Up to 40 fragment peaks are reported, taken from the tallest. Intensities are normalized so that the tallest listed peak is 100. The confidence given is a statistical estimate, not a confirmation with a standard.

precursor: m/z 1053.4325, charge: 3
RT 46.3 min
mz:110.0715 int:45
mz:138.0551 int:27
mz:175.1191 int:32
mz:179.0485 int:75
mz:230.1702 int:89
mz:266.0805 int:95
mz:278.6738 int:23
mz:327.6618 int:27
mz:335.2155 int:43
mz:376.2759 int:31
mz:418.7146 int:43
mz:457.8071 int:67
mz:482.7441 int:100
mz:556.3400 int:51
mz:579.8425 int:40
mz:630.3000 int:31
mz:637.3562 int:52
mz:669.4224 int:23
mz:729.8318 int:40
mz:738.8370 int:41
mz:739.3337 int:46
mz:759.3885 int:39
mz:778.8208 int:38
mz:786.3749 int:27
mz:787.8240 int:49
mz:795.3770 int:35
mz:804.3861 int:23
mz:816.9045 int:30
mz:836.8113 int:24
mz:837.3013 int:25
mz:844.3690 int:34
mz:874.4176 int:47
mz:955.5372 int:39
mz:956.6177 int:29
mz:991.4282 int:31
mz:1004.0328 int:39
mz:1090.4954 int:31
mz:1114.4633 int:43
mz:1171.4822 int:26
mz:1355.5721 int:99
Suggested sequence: (+229.16)-S(+79.97)RTLS(+79.97)QSSES(+79.97)GTLPSGPPGHTMEVSC(+57.02)
How sure: very low, 20%
Alternatives: (+229.16)-S(+79.97)RTLS(+79.97)QSS(+79.97)ESGTLPSGPPGHTMEVSC(+57.02) (very low, 15%); (+229.16)-SRT(+79.97)LS(+79.97)QSSES(+79.97)GTLPSGPPGHTMEVSC(+57.02) (very low, 10%); (+229.16)-SRT(+79.97)LS(+79.97)QSS(+79.97)ESGTLPSGPPGHTMEVSC(+57.02) (very low, 10%); another sequence or form (low, 45%)
Precursor neutral mass: 3157.276 Da
Marked peaks (first sequence):
mz:110.0715 int:45 immonium H
mz:138.0551 int:27 unassigned
mz:175.1191 int:32 unassigned
mz:179.0485 int:75 y1
mz:230.1702 int:89 cleaved tag
mz:266.0805 int:95 y2
mz:278.6738 int:23 b3-H3PO4++
mz:327.6618 int:27 b3++
mz:335.2155 int:43 b4-H3PO4++
mz:376.2759 int:31 unassigned
mz:418.7146 int:43 b5-H3PO4++
mz:457.8071 int:67 unassigned
mz:482.7441 int:100 b6-H3PO4++
mz:556.3400 int:51 b3-H3PO4
mz:579.8425 int:40 unassigned
mz:630.3000 int:31 unassigned
mz:637.3562 int:52 unassigned
mz:669.4224 int:23 b4-H3PO4
mz:729.8318 int:40 unassigned
mz:738.8370 int:41 unassigned
mz:739.3337 int:46 unassigned
mz:759.3885 int:39 unassigned
mz:778.8208 int:38 unassigned
mz:786.3749 int:27 unassigned
mz:787.8240 int:49 unassigned
mz:795.3770 int:35 unassigned
mz:804.3861 int:23 unassigned
mz:816.9045 int:30 unassigned
mz:836.8113 int:24 b12-H2O++
mz:837.3013 int:25 b12-NH3++
mz:844.3690 int:34 unassigned
mz:874.4176 int:47 unassigned
mz:955.5372 int:39 unassigned
mz:956.6177 int:29 unassigned
mz:991.4282 int:31 unassigned
mz:1004.0328 int:39 unassigned
mz:1090.4954 int:31 unassigned
mz:1114.4633 int:43 y10
mz:1171.4822 int:26 y11
mz:1355.5721 int:99 y13

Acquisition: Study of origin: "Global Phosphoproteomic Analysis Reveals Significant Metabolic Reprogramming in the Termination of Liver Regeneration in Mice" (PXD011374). The sample was taken from Mus musculus. Sample conditions: material: liver; extract: phosphopeptides (IMAC enrichment). Proteins were subjected to digestion with trypsin. Precursors were fragmented using HCD; instrument: Q Exactive Plus.